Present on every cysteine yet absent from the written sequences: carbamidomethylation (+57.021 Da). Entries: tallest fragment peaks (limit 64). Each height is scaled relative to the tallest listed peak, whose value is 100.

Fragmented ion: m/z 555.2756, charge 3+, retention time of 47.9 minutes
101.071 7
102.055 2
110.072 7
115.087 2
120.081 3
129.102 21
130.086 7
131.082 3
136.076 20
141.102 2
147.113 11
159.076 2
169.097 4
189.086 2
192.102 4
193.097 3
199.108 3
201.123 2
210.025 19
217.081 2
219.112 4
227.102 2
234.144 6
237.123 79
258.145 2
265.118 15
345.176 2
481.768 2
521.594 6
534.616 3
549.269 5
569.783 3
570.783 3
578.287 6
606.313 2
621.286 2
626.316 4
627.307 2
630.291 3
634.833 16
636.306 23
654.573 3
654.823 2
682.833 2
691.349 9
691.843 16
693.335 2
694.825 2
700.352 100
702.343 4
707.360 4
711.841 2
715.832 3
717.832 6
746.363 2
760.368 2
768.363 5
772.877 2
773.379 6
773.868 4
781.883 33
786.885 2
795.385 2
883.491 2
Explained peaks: 102.055 is imm E; 129.102 is y1-H2O; 130.086 is y1-NH3; 136.076 is imm Y; 147.113 is y1; 189.086 is internal TS; 217.081 is internal ES; 234.144 is y2; 237.123 is a2; 265.118 is b2; 345.176 is y3-H2O; 521.594 is y12³⁺; 549.269 is p-H2O³⁺; 569.783 is y9-NH3²⁺; 578.287 is y9²⁺; 606.313 is y5; 626.316 is y10-NH3²⁺; 634.833 is y10²⁺; 691.349 is y11-H2O²⁺; 691.843 is y11-NH3²⁺; 700.352 is y11²⁺; 707.360 is y6; 715.832 is b11²⁺; 772.877 is y12-H2O²⁺; 773.379 is y12-NH3²⁺; 781.883 is y12²⁺
Likeliest peptide: TYMLREYTSRESK - confident
PTMs: none
Molecular formula: C71H114N20O24S
Calculated mass: 1662.8036 Da
Mass error: +0.8 ppm
Share of listed intensity explained: 72%
Backbone bonds with an ion: 8 of 12
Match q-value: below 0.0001

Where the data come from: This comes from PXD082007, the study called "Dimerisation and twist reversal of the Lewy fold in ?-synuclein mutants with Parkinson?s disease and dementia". Sample organism: Homo sapiens. Recorded for this sample: material: brain; extract: sarkosyl-insoluble fraction; clinical group: Parkinson's disease; method: label-free LC-MS/MS, Q Exactive Plus. Protease for the digest: trypsin. Fragmentation: HCD.